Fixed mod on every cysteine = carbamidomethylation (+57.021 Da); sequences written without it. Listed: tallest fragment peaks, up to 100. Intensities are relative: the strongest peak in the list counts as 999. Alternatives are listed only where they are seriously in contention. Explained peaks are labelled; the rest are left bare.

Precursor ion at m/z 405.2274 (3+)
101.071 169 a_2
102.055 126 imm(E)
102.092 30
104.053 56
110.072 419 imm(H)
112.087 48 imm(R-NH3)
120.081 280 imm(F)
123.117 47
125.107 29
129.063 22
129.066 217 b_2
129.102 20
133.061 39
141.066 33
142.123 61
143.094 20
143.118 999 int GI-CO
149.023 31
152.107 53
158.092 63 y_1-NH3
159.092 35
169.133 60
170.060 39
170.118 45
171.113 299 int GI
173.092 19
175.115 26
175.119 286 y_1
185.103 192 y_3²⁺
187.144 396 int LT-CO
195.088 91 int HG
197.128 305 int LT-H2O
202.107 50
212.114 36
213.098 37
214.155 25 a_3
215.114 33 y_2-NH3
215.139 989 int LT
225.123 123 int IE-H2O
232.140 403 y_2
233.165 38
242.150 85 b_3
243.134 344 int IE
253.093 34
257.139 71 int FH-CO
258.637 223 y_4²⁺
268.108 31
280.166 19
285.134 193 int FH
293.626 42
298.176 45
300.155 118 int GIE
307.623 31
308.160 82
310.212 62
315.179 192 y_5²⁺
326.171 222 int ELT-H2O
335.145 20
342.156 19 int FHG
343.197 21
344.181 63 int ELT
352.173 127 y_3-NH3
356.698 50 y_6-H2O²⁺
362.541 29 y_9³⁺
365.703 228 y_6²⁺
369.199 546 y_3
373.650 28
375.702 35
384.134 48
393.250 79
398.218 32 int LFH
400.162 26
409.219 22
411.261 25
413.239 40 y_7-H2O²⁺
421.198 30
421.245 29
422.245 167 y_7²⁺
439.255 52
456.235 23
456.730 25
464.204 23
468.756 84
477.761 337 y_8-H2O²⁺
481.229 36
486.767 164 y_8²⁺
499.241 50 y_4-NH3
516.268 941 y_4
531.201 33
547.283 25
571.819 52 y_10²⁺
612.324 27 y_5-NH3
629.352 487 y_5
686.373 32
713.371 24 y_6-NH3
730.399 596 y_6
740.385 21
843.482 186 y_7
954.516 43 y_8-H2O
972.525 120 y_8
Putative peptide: AGIELTLFHGR (confident)
Theoretical neutral mass: 1212.6615 Da | Backbone bonds with an ion: 10 of 10 | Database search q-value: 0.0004 | Neutral mass: 1212.660 Da

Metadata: The sample material stems from Escherichia coli. The study develops a neural network (xiRT) to predict chromatographic retention times of crosslinked peptides and uses them to rescore crosslink identifications. Data come from a DSS-crosslinked E. coli lysate separated by SEC, SCX, hSAX and reversed-phase chromatography, and from a crosslinked Fanconi anaemia monoubiquitin ligase complex separated by SCX and reversed phase. Conditions of this sample: strain: K-12 BW25113; material: cell lysate (soluble high molecular weight proteome); treatment: crosslinked with disuccinimidyl suberate; extract: SEC fractions pooled, SCX and hSAX fractionation; fraction: SCX 18, hSAX 10. The protein sample was treated with trypsin for digestion. These spectra were measured on Q Exactive.